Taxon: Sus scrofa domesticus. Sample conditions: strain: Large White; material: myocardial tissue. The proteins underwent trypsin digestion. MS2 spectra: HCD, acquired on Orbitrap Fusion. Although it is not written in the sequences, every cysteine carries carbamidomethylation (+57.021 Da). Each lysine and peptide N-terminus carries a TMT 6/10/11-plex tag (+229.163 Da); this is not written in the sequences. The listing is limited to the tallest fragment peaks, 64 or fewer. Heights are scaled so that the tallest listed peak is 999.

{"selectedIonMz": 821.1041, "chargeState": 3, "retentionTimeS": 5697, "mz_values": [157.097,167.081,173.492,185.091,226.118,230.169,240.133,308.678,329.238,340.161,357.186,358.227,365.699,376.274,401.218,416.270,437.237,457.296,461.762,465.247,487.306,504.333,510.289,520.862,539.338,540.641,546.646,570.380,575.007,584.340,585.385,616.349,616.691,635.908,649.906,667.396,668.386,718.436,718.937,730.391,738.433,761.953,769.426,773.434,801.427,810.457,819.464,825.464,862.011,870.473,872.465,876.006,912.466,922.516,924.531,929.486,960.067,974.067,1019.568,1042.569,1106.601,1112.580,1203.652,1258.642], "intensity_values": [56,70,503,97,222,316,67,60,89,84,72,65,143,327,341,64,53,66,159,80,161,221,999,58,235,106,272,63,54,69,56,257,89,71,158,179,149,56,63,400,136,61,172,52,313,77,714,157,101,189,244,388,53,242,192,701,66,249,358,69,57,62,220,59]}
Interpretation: VSAENAAGLSEPSPPSAYQK - 0.99
PTMs: only the fixed ones; Formula: C102[13C]8H175N25[15N]2O36; Monoisotopic mass: 2460.2902 Da; Matched intensity: 53%; Bond coverage: 18 of 19; Neutral mass: 2460.290 Da; Residues the ladder does not order: S10-E11
Ions assigned: 157.097 [PS-CO internal] | 167.081 [PS-H2O internal] | 185.091 [PS internal] | 230.169 [intact tag] | 329.238 [b1+] | 376.274 [y1+] | 416.270 [b2+] | 461.762 [y6++] | 487.306 [b3+] | 504.333 [y2+] | 510.289 [y7++] | 616.349 [b4+] | 667.396 [y3+] | 730.391 [b5+] | 738.433 [y4+] | 773.434 [a6+] | 801.427 [b6+] | 825.464 [y5+] | 872.465 [b7+] | 912.466 [b8-NH3+] | 922.516 [y6+] | 929.486 [b8+] | 1019.568 [y7+] | 1042.569 [b9+] | 1106.601 [y8+] | 1112.580 [b10-NH3+] | 1203.652 [y9+] | 1258.642 [b11+]